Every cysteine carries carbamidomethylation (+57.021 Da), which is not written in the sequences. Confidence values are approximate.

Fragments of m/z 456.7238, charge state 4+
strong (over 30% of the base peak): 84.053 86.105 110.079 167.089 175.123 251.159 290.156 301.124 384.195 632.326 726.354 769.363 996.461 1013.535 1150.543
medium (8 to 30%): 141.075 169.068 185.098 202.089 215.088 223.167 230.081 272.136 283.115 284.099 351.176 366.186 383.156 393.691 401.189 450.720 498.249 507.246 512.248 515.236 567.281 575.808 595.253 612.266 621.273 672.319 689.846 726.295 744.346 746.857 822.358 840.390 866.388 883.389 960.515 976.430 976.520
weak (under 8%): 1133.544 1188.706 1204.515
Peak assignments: 175.123 -> y1; 290.156 -> y2; 393.691 -> y6^2+; 450.720 -> y7^2+; 1013.535 -> y8; 507.246 -> y8^2+; 1150.543 -> y9; 575.808 -> y9^2+; 384.195 -> y9^3+; 632.326 -> y10^2+; 689.846 -> y11^2+; 746.857 -> y12^2+; 498.249 -> y12^3+; 512.248 -> b13^3+; 272.136 -> y2-H2O; 401.189 -> y3-H2O; 672.319 -> y5-NH3; 769.363 -> y6-NH3; 883.389 -> y7-NH3; 996.461 -> y8-NH3; 1133.544 -> y9-NH3; 567.281 -> y9-NH3^2+; 612.266 -> internal-PNRED
Ranking:
1. EMANDIHLNPNREDR [99%]
PTMs: none | Error: +15.4 ppm | Bonds covered: 9 of 14 | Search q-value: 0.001 | Source protein: Type IV secretion system protein CagE (cagE, Q48252) | Position in protein: 140-154 | Protein's organism: Helicobacter pylori | Precursor neutral mass: 1822.866 Da | Order not shown by the fragments: E1-A3, P10-E13

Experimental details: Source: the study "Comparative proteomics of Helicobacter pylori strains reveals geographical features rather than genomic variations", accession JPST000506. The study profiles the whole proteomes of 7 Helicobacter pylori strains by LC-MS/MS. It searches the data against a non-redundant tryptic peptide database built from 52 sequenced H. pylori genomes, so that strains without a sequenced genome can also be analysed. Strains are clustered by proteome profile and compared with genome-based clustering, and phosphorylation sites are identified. Experimental condition: organism: Helicobacter pylori. Digestion enzyme: trypsin.